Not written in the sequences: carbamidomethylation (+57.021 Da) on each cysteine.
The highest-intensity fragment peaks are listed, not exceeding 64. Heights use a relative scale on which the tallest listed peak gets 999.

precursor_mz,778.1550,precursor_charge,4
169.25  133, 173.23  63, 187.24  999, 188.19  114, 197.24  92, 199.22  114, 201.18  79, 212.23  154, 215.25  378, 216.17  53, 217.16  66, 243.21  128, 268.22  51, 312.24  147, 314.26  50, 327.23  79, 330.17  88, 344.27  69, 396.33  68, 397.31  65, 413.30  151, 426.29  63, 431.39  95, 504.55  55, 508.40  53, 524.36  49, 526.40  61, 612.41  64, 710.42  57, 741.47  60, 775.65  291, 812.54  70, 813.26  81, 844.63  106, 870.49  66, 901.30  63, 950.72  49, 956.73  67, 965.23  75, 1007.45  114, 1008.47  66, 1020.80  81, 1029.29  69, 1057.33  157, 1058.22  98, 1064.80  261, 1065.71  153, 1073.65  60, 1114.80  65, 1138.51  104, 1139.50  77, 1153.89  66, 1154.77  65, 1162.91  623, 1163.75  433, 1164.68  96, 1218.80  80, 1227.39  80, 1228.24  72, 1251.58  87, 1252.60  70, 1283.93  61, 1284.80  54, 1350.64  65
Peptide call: TIESILEPVAQQISHLVIMHEEGEVDGK[Label:13C(6)15N(2)] - 0.99
Modifications: a heavy SILAC label on K28
Elemental formula: C129[13C]6H221N33[15N]2O46S
Calculated mass: 3108.5893 Da
Precursor error: +0.5 ppm
Matched intensity: 59%
Cleavages seen: 21 of 27
Source protein: Vinculin (VCL, P18206)
Protein's organism: Homo sapiens
Precursor neutral mass: 3108.591 Da
Order not shown by the fragments: T1-I2, P8-V9, S14-L16, G23-E24, G27-K28
Peak annotations:
169.25  133 = n/a, 173.23  63 = n/a, 187.24  999 = a2, 188.19  114 = n/a, 197.24  92 = b2-H2O, 199.22  114 = n/a, 201.18  79 = n/a, 212.23  154 = y2, 215.25  378 = b2, 216.17  53 = n/a, 217.16  66 = n/a, 243.21  128 = n/a, 268.22  51 = n/a, 312.24  147 = n/a, 314.26  50 = n/a, 327.23  79 = y3, 330.17  88 = n/a, 344.27  69 = b3, 396.33  68 = n/a, 397.31  65 = n/a, 413.30  151 = b4-H2O, 426.29  63 = y4, 431.39  95 = b4, 504.55  55 = n/a, 508.40  53 = n/a, 524.36  49 = n/a, 526.40  61 = b5-H2O, 612.41  64 = y6, 710.42  57 = n/a, 741.47  60 = y7, 775.65  291 = y21 3+, 812.54  70 = n/a, 813.26  81 = n/a, 844.63  106 = y15 2+, 870.49  66 = y8, 901.30  63 = y16 2+, 950.72  49 = n/a, 956.73  67 = n/a, 965.23  75 = y17 2+, 1007.45  114 = y9, 1008.47  66 = y9 iso1, 1020.80  81 = n/a, 1029.29  69 = y18 2+, 1057.33  157 = n/a, 1058.22  98 = n/a, 1064.80  261 = y19 2+, 1065.71  153 = n/a, 1073.65  60 = n/a, 1114.80  65 = n/a, 1138.51  104 = y10, 1139.50  77 = y10 iso1, 1153.89  66 = n/a, 1154.77  65 = n/a, 1162.91  623 = y21 2+, 1163.75  433 = n/a, 1164.68  96 = n/a, 1218.80  80 = n/a, 1227.39  80 = y22 2+, 1228.24  72 = n/a, 1251.58  87 = y11, 1252.60  70 = y11 iso1, 1283.93  61 = y23 2+, 1284.80  54 = n/a, 1350.64  65 = y12

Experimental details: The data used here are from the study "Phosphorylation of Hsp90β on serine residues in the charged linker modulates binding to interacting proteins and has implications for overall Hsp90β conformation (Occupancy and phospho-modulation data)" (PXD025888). Sample source (organism): Homo sapiens. MS instrument: Orbitrap Fusion. Fragments were measured at unit resolution, so match them within 0.5 m/z.